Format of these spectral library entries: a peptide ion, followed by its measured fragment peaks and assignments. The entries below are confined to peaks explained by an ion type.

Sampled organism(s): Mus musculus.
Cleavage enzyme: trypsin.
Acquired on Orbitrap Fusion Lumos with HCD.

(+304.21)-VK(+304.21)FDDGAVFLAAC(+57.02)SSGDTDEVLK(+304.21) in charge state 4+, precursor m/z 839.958
120.081	155	immonium F
217.081	60	DT internal
245.077	46	DE internal
305.214	56	intact tag
346.124	39	TDE internal
451.320	689	y1+
549.843	95	b4++
564.404	739	y2+
607.358	176	b5++
635.869	85	b6++
663.473	155	y3+
671.388	531	b7++
720.921	999	b8++
792.517	80	y4+
794.456	899	b9++
850.998	502	b10++
886.517	310	b11++
907.540	67	y5+
922.035	144	b12++
1008.589	40	y6+
Certainty: 0.90

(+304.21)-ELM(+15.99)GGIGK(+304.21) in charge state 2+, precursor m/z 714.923
305.215	47	intact tag
406.262	47	a1+
434.257	181	b1+
451.320	51	y1+
508.342	152	y2+
519.346	47	a2+
547.342	113	b2+
621.426	35	y3+
630.379	46	b3-CH4SO+
678.447	40	y4+
682.924	999	prec-CH4SO++
687.399	24	b4-CH4SO+
694.376	27	b3+
735.470	116	y5+
744.423	50	b5-CH4SO+
808.421	25	b5+
818.507	90	y6-CH4SO+
857.506	71	b6-CH4SO+
914.529	28	b7-CH4SO+
921.504	31	b6+
931.591	81	y7-CH4SO+
995.591	26	y7+
Certainty: 0.99

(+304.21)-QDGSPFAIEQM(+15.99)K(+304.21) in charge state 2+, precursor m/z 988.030
305.215	421	intact tag
316.166	151	PFA internal
405.280	171	a1+
433.274	503	b1+
451.320	632	y1+
534.357	480	y2-CH4SO+
548.301	973	b2+
598.361	132	y2+
605.321	362	b3+
662.417	411	y3-CH4SO+
664.361	400	a4+
692.356	977	b4+
791.458	504	y4-CH4SO+
904.538	290	y5-CH4SO+
908.480	267	a6+
936.474	554	b6+
956.030	999	prec-CH4SO++
1007.513	442	b7+
1039.580	146	y6+
1120.598	378	b8+
1219.701	448	y8-CH4SO+
1249.636	423	b9+
1283.702	235	y8+
1363.756	147	y10-CH4SO+
Certainty: 0.99

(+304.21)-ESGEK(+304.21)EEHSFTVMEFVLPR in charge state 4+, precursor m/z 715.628
110.072	329	immonium H
255.146	133	y2-NH3+
272.172	172	y2+
385.257	126	y3+
484.326	146	y4+
512.273	438	b8+++
541.283	398	b9+++
570.333	167	b5++
590.307	90	b10+++
623.989	132	b11+++
631.394	347	y5+
634.854	373	b6++
657.013	69	b12+++
699.376	999	b7++
707.352	63	b4+
711.126	66	prec-H2O++++
711.376	74	prec-NH3++++
743.707	104	b14+++
760.437	366	y6+
767.906	130	b8++
891.478	596	y7+
990.547	335	y8+
1091.595	383	y9+
1238.665	225	y10+
1325.696	224	y11+
Certainty: 0.99

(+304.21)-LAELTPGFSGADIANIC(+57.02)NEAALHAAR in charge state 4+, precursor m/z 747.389
120.081	155	immonium F
155.082	199	PG internal
175.119	78	y1+
302.150	80	PGF internal
305.213	80	intact tag
317.194	144	y3+
331.127	88	SGAD internal
390.304	72	a1+
418.299	273	b1+
454.253	249	y4+
489.336	251	b2+
517.244	92	PGFSGA internal
567.337	145	y5+
590.386	87	a3+
618.379	999	b3+
638.373	168	y6+
709.411	241	y7+
731.463	672	b4+
814.501	139	b5-H2O+
832.511	583	b5+
838.452	148	y8+
952.497	237	y9+
1095.504	66	y10-NH3+
1112.527	457	y10+
1225.614	111	y11+
1339.654	107	y12+
1340.660	115	y12+ isotope
1410.690	100	y13+
1411.699	142	y13+ isotope
Certainty: 0.99